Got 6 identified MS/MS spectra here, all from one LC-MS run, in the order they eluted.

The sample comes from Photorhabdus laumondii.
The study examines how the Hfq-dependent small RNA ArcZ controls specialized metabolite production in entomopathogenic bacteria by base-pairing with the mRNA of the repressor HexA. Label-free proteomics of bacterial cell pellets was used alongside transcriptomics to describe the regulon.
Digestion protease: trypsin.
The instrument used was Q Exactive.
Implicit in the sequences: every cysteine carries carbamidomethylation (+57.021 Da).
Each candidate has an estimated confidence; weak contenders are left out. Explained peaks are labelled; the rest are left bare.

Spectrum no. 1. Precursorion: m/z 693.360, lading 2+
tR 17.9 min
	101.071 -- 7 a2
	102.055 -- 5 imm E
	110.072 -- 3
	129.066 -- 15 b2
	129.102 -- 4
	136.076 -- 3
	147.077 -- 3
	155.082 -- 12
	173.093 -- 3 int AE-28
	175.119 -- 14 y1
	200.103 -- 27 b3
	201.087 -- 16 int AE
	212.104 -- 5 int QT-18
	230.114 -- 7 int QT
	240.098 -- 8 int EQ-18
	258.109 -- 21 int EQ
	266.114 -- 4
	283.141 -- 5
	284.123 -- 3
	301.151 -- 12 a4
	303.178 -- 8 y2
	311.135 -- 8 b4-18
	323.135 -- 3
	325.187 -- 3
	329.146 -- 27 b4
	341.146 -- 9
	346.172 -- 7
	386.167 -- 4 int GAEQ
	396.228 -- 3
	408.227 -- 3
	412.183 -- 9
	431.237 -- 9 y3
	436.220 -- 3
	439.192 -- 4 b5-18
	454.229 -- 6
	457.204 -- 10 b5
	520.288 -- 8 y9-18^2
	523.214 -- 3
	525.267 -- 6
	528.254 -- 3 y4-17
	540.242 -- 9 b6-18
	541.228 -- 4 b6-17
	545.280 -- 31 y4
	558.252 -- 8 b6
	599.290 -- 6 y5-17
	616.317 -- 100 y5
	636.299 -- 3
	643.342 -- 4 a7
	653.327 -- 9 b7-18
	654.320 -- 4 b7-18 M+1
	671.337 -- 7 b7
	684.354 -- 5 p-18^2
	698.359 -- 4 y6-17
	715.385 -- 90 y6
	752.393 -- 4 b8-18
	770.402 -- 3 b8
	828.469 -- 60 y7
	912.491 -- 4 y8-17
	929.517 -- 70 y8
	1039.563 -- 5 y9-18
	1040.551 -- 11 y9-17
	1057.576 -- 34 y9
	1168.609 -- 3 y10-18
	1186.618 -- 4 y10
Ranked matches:
1. AGAEQTLVANQQR - confident, 99%
Calculated monoisotopic mass: 1384.7059 Da | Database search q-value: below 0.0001 | Neutral mass: 1384.705 Da

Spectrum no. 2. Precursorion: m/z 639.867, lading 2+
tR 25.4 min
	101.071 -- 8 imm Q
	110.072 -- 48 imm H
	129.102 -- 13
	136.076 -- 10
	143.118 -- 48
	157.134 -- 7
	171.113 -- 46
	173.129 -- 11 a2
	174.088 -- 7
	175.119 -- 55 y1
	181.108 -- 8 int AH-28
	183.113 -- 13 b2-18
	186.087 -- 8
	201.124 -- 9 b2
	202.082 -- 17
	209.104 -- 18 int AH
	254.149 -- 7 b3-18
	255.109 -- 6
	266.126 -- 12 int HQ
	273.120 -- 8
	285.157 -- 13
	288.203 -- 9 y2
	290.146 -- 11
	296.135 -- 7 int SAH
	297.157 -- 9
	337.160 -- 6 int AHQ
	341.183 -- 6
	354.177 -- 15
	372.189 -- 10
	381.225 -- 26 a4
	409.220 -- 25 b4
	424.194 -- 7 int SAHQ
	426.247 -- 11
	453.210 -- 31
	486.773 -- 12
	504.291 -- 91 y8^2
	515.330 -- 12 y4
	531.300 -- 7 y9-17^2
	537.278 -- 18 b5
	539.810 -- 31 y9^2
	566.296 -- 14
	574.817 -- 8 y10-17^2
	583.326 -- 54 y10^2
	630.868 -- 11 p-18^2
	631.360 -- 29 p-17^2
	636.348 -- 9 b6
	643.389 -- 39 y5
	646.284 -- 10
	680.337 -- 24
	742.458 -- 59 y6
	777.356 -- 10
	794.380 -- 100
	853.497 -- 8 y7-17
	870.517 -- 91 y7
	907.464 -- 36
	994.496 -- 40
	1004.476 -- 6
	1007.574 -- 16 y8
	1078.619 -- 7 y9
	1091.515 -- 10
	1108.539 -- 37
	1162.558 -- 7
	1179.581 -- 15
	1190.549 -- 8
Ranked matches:
1. ISAHQVQQVLR - confident, 99%
Calculated monoisotopic mass: 1277.7204 Da | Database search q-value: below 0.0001 | Neutral mass: 1277.719 Da
Probable second peptide in the scan: VANSINNIYDR [z=2] - 171.113 = b2, 285.157 = b3, 290.146 = y2, 372.189 = b4, 453.210 = y3, 566.296 = y4, 680.337 = y5, 794.380 = y6, 907.464 = y7, 994.496 = y8, 1108.539 = y9, 1179.581 = y10

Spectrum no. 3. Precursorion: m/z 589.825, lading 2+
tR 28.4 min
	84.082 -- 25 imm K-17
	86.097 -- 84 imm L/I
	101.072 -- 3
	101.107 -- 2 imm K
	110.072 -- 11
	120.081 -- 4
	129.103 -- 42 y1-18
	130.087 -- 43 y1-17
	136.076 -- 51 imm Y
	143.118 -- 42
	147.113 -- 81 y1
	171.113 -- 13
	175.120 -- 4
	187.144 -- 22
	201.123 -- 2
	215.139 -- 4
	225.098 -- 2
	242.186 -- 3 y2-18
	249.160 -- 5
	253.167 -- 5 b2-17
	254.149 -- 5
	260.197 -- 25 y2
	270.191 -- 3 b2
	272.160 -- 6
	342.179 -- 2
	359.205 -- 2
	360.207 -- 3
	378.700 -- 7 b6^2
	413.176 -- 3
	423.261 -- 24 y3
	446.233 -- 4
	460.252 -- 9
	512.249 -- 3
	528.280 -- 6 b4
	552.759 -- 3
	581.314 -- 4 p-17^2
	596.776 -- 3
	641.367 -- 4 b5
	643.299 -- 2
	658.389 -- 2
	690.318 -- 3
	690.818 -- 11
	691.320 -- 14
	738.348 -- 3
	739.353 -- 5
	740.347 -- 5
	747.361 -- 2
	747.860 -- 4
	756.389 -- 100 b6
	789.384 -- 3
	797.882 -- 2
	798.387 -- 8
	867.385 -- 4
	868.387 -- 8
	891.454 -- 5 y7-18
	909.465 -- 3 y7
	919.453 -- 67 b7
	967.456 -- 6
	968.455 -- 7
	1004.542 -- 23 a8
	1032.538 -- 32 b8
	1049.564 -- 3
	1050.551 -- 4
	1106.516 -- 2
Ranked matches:
1. LREELDYLK - confident, 99%
Calculated monoisotopic mass: 1177.6343 Da | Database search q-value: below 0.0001 | Neutral mass: 1177.635 Da
Probable second peptide in the scan: GITISTSHVEYDTPSR [z=3] - 171.113 = b2, 175.120 = y1, 272.160 = b3, 359.205 = y3, 460.252 = y4, 738.348 = y6, 867.385 = y7

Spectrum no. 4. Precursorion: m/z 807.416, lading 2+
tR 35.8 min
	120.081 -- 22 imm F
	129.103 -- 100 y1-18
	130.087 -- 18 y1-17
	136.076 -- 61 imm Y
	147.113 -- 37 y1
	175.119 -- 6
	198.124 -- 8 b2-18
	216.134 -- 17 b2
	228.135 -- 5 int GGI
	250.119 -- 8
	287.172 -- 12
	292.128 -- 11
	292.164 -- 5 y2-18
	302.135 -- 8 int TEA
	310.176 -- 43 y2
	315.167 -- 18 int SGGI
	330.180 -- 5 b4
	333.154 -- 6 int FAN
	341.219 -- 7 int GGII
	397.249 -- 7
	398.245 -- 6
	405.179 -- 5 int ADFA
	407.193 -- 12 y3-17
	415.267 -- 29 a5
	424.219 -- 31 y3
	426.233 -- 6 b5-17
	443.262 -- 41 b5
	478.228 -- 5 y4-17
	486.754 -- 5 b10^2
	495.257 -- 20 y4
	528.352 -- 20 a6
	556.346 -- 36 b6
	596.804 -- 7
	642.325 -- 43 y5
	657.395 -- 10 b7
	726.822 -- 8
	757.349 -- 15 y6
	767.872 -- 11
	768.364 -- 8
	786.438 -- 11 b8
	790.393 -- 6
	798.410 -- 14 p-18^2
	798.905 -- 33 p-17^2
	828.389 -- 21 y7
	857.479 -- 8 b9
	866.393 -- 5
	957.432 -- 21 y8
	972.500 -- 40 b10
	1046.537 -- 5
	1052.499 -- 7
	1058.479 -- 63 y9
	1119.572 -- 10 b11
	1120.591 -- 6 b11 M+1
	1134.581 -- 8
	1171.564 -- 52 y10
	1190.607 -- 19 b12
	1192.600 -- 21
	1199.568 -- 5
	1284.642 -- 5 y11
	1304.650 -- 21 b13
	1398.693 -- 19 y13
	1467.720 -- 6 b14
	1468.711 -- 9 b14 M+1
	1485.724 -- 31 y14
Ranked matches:
1. KSGGIITEADFANYK - confident, 99%
Calculated monoisotopic mass: 1612.8097 Da | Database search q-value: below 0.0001 | Neutral mass: 1612.817 Da

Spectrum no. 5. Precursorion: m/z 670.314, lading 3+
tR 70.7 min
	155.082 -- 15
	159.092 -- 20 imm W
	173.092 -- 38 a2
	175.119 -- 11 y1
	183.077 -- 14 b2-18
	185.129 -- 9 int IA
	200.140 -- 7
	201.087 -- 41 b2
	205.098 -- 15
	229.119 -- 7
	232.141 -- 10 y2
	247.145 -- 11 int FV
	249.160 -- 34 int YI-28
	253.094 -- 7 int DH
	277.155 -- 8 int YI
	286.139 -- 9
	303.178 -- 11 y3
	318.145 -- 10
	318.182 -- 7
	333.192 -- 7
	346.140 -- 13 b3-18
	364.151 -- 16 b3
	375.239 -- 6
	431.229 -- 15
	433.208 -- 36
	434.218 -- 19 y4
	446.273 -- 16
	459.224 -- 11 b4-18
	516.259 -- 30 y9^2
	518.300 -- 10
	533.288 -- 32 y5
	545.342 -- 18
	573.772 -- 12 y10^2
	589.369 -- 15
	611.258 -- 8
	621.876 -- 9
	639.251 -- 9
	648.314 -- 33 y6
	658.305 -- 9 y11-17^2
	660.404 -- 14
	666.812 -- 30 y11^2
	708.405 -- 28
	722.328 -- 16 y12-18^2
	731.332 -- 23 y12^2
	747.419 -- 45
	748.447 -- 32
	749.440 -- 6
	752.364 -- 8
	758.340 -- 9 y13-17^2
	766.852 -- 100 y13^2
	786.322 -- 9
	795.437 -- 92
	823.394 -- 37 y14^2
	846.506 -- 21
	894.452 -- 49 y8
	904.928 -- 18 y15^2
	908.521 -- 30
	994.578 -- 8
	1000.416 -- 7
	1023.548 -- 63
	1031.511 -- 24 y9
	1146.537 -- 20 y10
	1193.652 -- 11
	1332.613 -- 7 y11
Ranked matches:
1. EAYIAEWDHFVDVMAGR - confident, 99%
Calculated monoisotopic mass: 2007.9149 Da | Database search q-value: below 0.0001 | Neutral mass: 2007.920 Da

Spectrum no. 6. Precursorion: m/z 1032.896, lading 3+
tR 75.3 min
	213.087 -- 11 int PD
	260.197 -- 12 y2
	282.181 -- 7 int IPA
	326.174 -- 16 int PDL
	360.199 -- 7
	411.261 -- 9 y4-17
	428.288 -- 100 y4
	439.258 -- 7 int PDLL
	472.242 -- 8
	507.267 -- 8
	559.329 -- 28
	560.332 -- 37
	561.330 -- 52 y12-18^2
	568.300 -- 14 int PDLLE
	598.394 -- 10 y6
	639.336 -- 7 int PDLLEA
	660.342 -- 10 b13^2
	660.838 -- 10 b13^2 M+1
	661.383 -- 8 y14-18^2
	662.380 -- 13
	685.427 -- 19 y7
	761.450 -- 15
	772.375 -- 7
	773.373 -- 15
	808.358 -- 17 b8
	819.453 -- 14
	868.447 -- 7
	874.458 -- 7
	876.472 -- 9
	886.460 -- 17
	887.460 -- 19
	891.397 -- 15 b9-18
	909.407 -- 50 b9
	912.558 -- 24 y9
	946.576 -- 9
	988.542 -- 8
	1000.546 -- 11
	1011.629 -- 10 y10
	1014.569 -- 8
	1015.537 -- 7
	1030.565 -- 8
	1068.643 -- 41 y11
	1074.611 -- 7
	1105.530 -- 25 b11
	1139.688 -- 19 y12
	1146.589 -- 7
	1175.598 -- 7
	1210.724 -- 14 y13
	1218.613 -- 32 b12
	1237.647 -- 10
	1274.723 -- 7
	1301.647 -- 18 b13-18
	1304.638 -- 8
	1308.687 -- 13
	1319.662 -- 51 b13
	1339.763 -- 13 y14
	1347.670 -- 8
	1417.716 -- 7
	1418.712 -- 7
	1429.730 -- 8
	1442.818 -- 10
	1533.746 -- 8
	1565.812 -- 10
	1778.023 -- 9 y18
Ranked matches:
1. HGEGNAELTPVLTPDLLEAAGVNISGIPALK - confident, 99%
Calculated monoisotopic mass: 3095.6503 Da | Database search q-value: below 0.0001 | Neutral mass: 3095.666 Da